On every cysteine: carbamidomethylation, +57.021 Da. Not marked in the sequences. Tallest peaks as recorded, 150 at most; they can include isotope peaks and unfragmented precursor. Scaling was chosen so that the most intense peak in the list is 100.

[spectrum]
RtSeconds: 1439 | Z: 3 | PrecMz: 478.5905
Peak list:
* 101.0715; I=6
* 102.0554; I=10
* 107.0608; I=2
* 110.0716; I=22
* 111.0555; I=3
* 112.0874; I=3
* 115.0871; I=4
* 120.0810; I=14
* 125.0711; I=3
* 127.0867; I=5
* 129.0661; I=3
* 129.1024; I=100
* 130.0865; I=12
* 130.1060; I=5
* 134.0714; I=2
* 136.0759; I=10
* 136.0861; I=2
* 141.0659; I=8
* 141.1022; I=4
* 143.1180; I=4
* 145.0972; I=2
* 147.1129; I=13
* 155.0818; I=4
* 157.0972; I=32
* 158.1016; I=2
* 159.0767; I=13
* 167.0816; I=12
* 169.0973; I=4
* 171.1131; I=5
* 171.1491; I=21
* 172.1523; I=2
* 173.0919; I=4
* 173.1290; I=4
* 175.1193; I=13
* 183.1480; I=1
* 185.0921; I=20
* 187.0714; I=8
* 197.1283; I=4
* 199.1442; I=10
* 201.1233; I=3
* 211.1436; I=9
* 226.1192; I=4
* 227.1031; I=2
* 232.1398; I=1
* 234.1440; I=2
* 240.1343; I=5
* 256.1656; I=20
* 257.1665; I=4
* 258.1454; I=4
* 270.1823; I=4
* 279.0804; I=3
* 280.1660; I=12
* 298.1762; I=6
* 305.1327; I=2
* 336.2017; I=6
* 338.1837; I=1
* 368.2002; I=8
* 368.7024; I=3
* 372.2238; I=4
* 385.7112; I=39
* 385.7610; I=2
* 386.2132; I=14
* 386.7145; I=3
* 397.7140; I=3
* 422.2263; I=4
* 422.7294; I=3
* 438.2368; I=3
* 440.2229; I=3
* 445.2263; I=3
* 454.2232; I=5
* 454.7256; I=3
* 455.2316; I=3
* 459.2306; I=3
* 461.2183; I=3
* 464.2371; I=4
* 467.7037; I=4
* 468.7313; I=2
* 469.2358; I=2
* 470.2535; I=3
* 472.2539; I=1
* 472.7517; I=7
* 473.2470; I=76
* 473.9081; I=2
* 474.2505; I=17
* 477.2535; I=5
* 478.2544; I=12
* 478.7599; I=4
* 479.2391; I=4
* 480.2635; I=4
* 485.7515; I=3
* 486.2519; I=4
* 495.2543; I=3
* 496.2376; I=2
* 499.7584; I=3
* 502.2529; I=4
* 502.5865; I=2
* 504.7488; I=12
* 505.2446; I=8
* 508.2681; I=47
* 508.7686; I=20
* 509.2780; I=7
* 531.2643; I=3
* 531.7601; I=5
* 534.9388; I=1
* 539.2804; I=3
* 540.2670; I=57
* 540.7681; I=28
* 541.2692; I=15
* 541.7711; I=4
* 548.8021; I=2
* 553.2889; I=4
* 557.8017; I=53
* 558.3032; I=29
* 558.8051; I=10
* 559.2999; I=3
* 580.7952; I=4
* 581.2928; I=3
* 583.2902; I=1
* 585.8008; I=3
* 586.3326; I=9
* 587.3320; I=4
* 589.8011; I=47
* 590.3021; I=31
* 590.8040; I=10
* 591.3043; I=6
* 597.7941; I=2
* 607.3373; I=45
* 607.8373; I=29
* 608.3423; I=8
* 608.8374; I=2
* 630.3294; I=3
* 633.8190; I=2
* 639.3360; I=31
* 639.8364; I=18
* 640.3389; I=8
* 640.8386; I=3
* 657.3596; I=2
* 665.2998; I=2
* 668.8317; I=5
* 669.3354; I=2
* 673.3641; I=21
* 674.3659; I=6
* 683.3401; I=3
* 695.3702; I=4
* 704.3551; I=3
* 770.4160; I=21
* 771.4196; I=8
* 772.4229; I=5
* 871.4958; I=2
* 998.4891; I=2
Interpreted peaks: y1 (175.1193), y2 (232.1398), y6^2 (368.2002), y8^2 (454.2232), y9^2 (504.7488), y10^2 (540.2670), y11^2 (589.8011), y12^2 (639.3360), b2 (157.0972), b3 (256.1656), b13^2 (630.3294), y4-NH3 (461.2183), y6-CH4SO^2 (336.2017), y8-CH4SO^2 (422.2263), y9-CH4SO^2 (472.7517), y9-NH3^2 (496.2376), y10-CH4SO^2 (508.2681), y10-H2O^2 (531.2643), y11-CH4SO^2 (557.8017), y11-H2O^2 (580.7952), y12-CH4SO^2 (607.3373), b10-NH3^2 (470.2535), a2 (129.1024), int VVA (270.1823), int DRTV (472.2539), imm. R-NH3 (112.0874), a2 13C (130.1060), b2 13C (158.1016), b3 13C (257.1665), y6^2 13C (368.7024), y8-CH4SO^2 13C (422.7294), y8^2 13C (454.7256), y8^2 13C2 (455.2316), y10-CH4SO^2 13C (508.7686), y10^2 13C (540.7681), y10^2 13C2 (541.2692), y10^2 13C3 (541.7711), y11-CH4SO^2 13C (558.3032), y11-CH4SO^2 13C2 (558.8051), y11-H2O^2 13C (581.2928), y11^2 13C (590.3021), y11^2 13C2 (590.8040), y11^2 13C3 (591.3043), y12-CH4SO^2 13C (607.8373), y12-CH4SO^2 13C2 (608.3423), y12^2 13C (639.8364), y12^2 13C2 (640.3389), y12^2 13C3 (640.8386)
Ranking:
1. GVVVATGDRTVM[Oxidation]GR, secure, 99%
Elemental formula: C58H104N20O20S
Theoretical neutral mass: 1432.7456 Da
Precursor mass error: +2.8 ppm
Share of listed intensity explained: 53%
Cleavages seen: 8 of 13
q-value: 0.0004

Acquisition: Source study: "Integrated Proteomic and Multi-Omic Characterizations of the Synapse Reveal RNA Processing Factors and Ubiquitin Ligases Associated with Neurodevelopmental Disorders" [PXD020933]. Organisms in this study: Homo sapiens and Mus musculus. Recorded for this sample: strain: hiPSC-derived induced neurons; material: induced neurons; time: 3 weeks; extract: postsynaptic density fraction. The protease used was trypsin. Mass spectrometer Q Exactive, fragmentation HCD.